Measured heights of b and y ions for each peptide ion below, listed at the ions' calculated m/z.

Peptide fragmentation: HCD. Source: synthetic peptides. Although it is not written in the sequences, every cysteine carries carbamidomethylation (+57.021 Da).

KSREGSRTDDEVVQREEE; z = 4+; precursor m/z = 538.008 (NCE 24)
148.06/121 [y1];
277.10/15 [y2];
339.84/15 [b9^3];
345.66/58 [y5^2];
378.18/38 [b10^3];
395.19/234 [y6^2];
406.15/5 [y3];
421.20/146 [b11^3];
444.72/30 [y7^2];
454.22/369 [b12^3];
487.24/201 [b13^3];
509.25/19 [y8^2];
509.26/19 [b9^2];
529.93/58 [b14^3];
562.25/122 [y4];
566.76/25 [y9^2];
566.77/25 [b10^2];
581.96/67 [b15^3];
624.98/119 [b16^3];
631.29/655 [b11^2];
645.30/7 [y16^3];
667.99/337 [b17^3];
674.31/57 [y17^3];
680.83/999 [b12^2];
690.31/522 [y5];
730.36/106 [b13^2];
789.37/264 [y6];
888.44/16 [y7];
1017.48/6 [y8]

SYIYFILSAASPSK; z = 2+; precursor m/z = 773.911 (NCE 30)
147.11/57 [y1];
234.14/70 [y2];
251.10/999 [b2];
331.20/517 [y3];
364.19/525 [b3];
418.23/519 [y4];
489.27/176 [y5];
527.25/133 [b4];
560.30/232 [y6];
647.34/635 [y7];
674.32/125 [b5];
760.42/663 [y8];
787.40/76 [b6];
873.50/603 [y9];
900.49/24 [b7];
1020.57/721 [y10];
1183.64/784 [y11];
1296.72/182 [y12]

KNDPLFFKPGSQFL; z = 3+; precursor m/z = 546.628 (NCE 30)
132.10/999 [y1];
243.15/57 [b2];
279.17/450 [y2];
358.17/429 [b3];
455.22/217 [b4];
551.28/131 [y5];
568.31/617 [b5];
616.33/84 [b11^2];
648.34/190 [y6];
680.36/515 [b12^2];
715.38/321 [b6];
753.89/127 [b13^2];
862.45/335 [b7];
990.54/130 [b8]

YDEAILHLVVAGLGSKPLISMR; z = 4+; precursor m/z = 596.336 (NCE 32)
175.12/71 [y1];
279.10/405 [b2];
358.71/131 [y6^2];
393.19/79 [y3];
408.14/59 [b3];
421.71/47 [b7^2];
422.76/61 [y7^2];
479.18/44 [b4];
494.78/103 [y9^2];
506.28/77 [y4];
551.33/93 [y10^2];
560.00/338 [y16^3];
579.84/262 [y11^2];
597.69/135 [y17^3];
615.36/330 [y12^2];
635.39/110 [y18^3];
659.07/216 [y19^3];
664.89/244 [y13^2];
702.08/342 [y20^3];
714.42/293 [y14^2];
716.41/999 [y6];
740.42/620 [y21^3];
770.97/321 [y15^2];
839.50/368 [y16^2];
842.40/57 [b7];
844.51/75 [y7];
896.04/216 [y17^2];
931.54/82 [y8];
955.49/55 [b8];
988.56/190 [y9];
1054.56/69 [b9];
1158.67/44 [y11];
1229.70/49 [y12];
1328.77/43 [y13];
1427.84/43 [y14]

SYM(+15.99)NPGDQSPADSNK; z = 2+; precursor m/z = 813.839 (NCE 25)
147.11/31 [y1];
251.10/48 [b2];
261.16/49 [y2];
348.19/120 [y3];
398.14/180 [b3];
463.21/80 [y4];
512.18/283 [b4];
534.25/18 [y5];
558.25/151 [y11^2];
609.23/26 [b5];
615.27/78 [y12^2];
631.30/391 [y6];
666.26/31 [b6];
688.79/349 [y13^2];
718.34/231 [y7];
770.32/26 [y14^2];
781.28/53 [b7];
846.40/111 [y8];
909.34/77 [b8];
961.42/77 [y9];
996.37/133 [b9];
1018.44/140 [y10];
1115.50/999 [y11];
1164.46/12 [b11];
1229.54/374 [y12];
1279.49/35 [b12];
1366.52/16 [b13];
1376.57/49 [y13];
1480.56/17 [b14]

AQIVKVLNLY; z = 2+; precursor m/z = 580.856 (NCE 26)
182.08/362 [y1];
200.10/999 [b2];
295.17/202 [y2];
313.19/267 [b3];
320.21/1 [b6^2];
376.76/4 [b7^2];
409.21/49 [y3];
412.26/86 [b4];
424.77/1 [y7^2];
433.78/108 [b8^2];
481.31/20 [y8^2];
490.32/74 [b9^2];
522.29/14 [y4];
540.35/11 [b5];
545.34/11 [y9^2];
621.36/11 [y5];
639.42/48 [b6];
749.46/86 [y6];
752.50/84 [b7];
848.52/207 [y7];
866.55/245 [b8];
961.61/330 [y8];
979.63/107 [b9]

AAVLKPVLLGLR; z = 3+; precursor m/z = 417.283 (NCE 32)
143.08/200 [b2];
144.61/3 [y2^2];
175.12/165 [y1];
229.66/23 [y4^2];
242.15/125 [b3];
288.20/36 [y2];
345.22/488 [y3];
355.23/39 [b4];
384.26/88 [y7^2];
448.31/102 [y8^2];
458.31/465 [y4];
483.33/17 [b5];
504.85/3 [y9^2];
554.38/20 [y10^2];
571.39/204 [y5];
580.38/26 [b6];
589.90/16 [y11^2];
670.46/69 [y6];
679.45/95 [b7];
767.51/999 [y7];
792.53/34 [b8];
895.61/84 [y8];
1008.69/19 [y9]

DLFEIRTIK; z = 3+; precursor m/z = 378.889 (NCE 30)
147.11/444 [y1];
229.12/259 [b2];
260.20/47 [y2];
315.72/262 [y5^2];
380.24/378 [y6^2];
453.77/999 [y7^2];
517.35/140 [y4];
630.43/724 [y5];
759.47/614 [y6]

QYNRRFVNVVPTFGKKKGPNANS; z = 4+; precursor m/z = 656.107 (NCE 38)
106.05/121 [y1];
220.09/94 [y2];
291.13/29 [y3];
359.69/67 [b5^2];
360.19/53 [b8^3];
426.24/26 [b10^3];
492.27/37 [b12^3];
502.23/34 [y5];
539.78/767 [b8^2];
589.31/999 [b9^2];
638.85/920 [b10^2];
687.38/104 [b11^2];
688.39/37 [b17^3];
707.40/82 [b18^3];
737.90/479 [b12^2];
739.42/32 [y20^3];
772.43/79 [y15^2];
777.43/40 [y21^3];
801.45/145 [b21^3];
811.43/64 [b13^2];
815.44/98 [y8];
839.46/62 [b22^3];
839.94/154 [b14^2];
903.99/148 [b15^2];
968.04/72 [b16^2];
1000.55/50 [y10]